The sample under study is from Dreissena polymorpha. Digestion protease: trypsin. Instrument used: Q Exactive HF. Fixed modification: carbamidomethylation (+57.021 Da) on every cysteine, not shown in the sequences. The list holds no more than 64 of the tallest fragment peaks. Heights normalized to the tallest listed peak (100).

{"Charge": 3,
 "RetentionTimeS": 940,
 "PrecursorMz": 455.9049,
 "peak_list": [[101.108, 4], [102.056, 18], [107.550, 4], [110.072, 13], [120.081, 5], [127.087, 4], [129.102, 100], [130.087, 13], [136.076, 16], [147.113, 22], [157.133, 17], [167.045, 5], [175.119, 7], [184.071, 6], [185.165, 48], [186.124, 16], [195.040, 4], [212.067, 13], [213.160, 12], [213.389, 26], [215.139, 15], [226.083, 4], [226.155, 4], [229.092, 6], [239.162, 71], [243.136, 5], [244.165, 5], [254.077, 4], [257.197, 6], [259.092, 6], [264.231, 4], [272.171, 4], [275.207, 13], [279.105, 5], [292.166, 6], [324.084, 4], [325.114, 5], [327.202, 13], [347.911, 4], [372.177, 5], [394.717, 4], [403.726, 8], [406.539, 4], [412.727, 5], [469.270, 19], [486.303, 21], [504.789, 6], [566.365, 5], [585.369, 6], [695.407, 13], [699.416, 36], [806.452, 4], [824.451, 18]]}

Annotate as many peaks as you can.
- y1 +K, 147.11
- y2 +K, 275.21
- y4 +YK, 566.37
- y5 +E, 695.41
- y6 +E, 824.45
- y6(2+), 412.73
- y7(2+) +L, 469.27
- y8(2+) +A, 504.79
- b2 +NN, 229.09
- y1-18, 129.10
- y1-17, 130.09
- y2-18, 257.20
- y6-18(2+), 403.73
- b2-17, 212.07
- int(LEE), 372.18
- K immonium, 101.11
- E immonium, 102.06
- Y immonium, 136.08

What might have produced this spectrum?
NNEALEEYKKK (high, 99%)

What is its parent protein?
Myosin motor domain-containing protein (DPMN_026642, A0A9D4RDQ0), residues 1279 to 1289.

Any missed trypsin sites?
2 left uncut: after K9 and K10.